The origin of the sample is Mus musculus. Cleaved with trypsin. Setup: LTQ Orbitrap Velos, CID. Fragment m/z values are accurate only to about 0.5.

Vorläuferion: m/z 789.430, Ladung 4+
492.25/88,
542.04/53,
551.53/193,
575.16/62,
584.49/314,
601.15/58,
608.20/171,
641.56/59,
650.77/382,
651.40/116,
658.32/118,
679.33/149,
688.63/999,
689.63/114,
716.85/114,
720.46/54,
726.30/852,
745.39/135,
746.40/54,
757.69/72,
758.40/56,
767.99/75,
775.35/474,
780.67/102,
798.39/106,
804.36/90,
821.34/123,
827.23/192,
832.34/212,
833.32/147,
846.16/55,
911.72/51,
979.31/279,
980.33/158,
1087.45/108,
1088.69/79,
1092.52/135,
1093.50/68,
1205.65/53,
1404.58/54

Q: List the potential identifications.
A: (+229.16)-MLPLTEENK(+229.16)HVAQLLFSSGTC(+125.05)PR
P(correct): 99%
Competing matches: none close

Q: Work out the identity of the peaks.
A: 601.15: y4 | 658.32: y5 | 745.39: y6 | 832.34: y7 | 979.31: y8 | 1092.52: y9 | 1404.58: y12 | 821.34: y14^2+ | 758.40: b9^2+ | 584.49: b11^3+ | 911.72: b12^2+ | 608.20: b12^3+ | 650.77: b13^3+ | 688.63: b14^3+ | 726.30: b15^3+ | 775.35: b16^3+ | 804.36: b17^3+ | 746.40: y6 iso1 | 833.32: y7 iso1 | 980.33: y8 iso1 | 1093.50: y9 iso1

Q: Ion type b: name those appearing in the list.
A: b9, b11, b12, b13, b14, b15, b16 and b17.

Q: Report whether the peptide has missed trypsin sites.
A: 1, after K9.

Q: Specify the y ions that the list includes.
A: y4, y5, y6, y7, y8, y9, y12 and y14.